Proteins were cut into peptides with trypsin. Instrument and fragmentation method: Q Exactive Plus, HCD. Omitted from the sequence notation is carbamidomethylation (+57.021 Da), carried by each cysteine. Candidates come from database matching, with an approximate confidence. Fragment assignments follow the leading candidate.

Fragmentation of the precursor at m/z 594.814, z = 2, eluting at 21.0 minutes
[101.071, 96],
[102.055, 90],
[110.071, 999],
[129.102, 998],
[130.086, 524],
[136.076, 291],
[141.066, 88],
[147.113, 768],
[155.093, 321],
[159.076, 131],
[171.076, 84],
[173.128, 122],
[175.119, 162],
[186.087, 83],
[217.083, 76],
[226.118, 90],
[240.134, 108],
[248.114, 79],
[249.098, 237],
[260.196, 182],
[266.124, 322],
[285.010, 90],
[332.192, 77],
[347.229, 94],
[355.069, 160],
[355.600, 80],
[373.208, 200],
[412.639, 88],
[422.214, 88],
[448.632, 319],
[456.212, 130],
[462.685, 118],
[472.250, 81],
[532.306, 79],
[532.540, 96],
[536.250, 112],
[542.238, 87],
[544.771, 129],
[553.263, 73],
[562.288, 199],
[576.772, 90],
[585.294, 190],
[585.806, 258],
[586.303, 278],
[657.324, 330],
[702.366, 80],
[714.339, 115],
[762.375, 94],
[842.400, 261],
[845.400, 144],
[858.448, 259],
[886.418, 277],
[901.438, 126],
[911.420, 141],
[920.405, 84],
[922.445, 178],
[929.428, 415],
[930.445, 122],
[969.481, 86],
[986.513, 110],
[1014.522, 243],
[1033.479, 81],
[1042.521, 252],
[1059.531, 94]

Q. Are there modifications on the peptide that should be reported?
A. No modification to report.

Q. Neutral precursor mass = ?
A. 1187.613 Da, which is the difference m/z − 1.00728 multiplied by 2.

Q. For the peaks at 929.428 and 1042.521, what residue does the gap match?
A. gap=113.093; residue=leucine or isoleucine (L/I); residue mass=113.084

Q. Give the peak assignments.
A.
147.11  y1
260.20  y2
347.23  y3
532.31  y5
657.32  b5
714.34  b6
842.40  b7
929.43  b8
1042.52  b9
129.10  y1-H2O
130.09  y1-NH3
901.44  y8-H2O
1014.52  y9-H2O
911.42  b8-H2O
456.21  b8-H2O²⁺
585.81  precursor-H2O²⁺
586.30  precursor-NH3²⁺
101.07  Q immonium
102.06  E immonium

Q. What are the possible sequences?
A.
1. RLEEEGQSLK	firm, 99%

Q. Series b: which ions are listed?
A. b5, b6, b7, b8 and b9.

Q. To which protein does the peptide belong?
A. Glial fibrillary acidic protein (GFAP, P14136), residues 330 to 339.

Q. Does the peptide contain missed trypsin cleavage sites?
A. 1, namely after R1.

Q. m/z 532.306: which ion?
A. The signal at m/z 532.306 corresponds to y5, namely the last 5 residues (GQSLK), charge 1+.